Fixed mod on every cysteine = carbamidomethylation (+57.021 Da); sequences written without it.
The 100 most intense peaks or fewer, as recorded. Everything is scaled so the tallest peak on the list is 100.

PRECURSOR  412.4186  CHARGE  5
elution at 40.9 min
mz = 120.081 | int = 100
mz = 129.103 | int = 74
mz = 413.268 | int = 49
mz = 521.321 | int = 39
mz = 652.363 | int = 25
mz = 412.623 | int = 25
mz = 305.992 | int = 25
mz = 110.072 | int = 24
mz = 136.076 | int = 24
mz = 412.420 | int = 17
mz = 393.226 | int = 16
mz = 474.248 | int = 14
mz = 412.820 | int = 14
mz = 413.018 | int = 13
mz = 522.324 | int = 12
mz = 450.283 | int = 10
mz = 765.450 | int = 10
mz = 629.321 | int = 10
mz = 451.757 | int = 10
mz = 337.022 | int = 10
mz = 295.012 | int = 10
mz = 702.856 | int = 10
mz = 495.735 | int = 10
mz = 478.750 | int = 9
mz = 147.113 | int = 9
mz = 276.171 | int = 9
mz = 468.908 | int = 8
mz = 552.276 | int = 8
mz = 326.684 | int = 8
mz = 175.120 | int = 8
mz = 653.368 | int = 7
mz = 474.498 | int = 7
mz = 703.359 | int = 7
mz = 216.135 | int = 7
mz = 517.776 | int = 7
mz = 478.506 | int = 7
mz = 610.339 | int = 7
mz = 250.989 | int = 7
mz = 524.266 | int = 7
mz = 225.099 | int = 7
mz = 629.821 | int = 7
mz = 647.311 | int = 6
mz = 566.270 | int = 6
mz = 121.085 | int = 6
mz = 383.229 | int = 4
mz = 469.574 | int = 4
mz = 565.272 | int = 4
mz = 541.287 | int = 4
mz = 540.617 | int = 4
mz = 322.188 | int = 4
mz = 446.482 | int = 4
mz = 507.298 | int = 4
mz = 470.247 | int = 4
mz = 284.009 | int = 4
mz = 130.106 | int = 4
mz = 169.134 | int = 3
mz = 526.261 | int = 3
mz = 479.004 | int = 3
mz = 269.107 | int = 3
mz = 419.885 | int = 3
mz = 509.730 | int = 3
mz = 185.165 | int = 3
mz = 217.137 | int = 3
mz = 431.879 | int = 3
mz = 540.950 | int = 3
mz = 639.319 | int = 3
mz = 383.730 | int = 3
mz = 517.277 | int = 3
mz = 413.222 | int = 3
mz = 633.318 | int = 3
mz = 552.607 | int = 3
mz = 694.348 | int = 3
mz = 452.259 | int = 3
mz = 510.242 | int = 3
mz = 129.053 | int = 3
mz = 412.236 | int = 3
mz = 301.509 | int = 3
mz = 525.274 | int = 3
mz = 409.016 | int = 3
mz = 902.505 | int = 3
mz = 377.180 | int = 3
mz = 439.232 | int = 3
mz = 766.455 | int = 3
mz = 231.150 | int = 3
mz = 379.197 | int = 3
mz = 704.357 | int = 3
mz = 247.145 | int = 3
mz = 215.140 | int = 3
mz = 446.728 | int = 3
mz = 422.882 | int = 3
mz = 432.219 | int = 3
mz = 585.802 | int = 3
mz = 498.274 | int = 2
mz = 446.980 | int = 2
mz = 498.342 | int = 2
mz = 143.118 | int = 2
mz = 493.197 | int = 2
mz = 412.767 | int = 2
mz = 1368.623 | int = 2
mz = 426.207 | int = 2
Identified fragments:
  110.072 imm. H
  120.081 imm. F
  121.085 imm. F isotope
  129.103 y1-H2O+
  130.106 y1-H2O+ isotope
  136.076 imm. Y
  147.113 y1+
  216.135 internal SK
  225.099 internal SH
  269.107 internal HM
  276.171 b2+
  301.509 y7+++
  326.684 y5++
  379.197 internal KYS
  383.229 y6++
  383.730 y6++ isotope
  409.016 prec-NH3^5
  412.420 prec^5
  412.623 prec^5 isotope
  412.820 prec^5 2nd isotope
  413.018 prec^5 3rd isotope
  419.885 y10+++
  431.879 b10+++
  439.232 b3+
  450.283 y3+
  451.757 y7++
  452.259 y7++ isotope
  468.908 y11+++
  469.574 b11+++
  493.197 internal SHMH
  498.274 a4+
  517.277 y8++
  521.321 y4+
  522.324 y4+ isotope
  526.261 b4+
  540.617 y13+++
  540.950 y13+++ isotope
  541.287 y13+++ 2nd isotope
  585.802 y9++
  629.321 y10++
  629.821 y10++ isotope
  647.311 b10++
  652.363 y5+
  653.368 y5+ isotope
  694.348 y11-NH3++
  702.856 y11++
  703.359 y11++ isotope
  765.450 y6+
  766.455 y6+ isotope
  902.505 y7+
Top hit: FKYSKFSHMHLMAFRK
ID confidence: 99%
PTMs: none
Molecular formula: C97H144N26O20S2
Share of listed intensity explained: 65%
From protein: S-adenosylmethionine sensor upstream of mTORC1 (SAMTOR, Q1RMZ1)
Protein positions: 305-320
Organism: Homo sapiens
Neutral mass: 2057.057 Da
Residues whose order the peaks leave open: F1-K2, F14-R15

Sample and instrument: Sample: Homo sapiens. Enzymatic digestion was performed using trypsin. MS2 fragmentation method: HCD.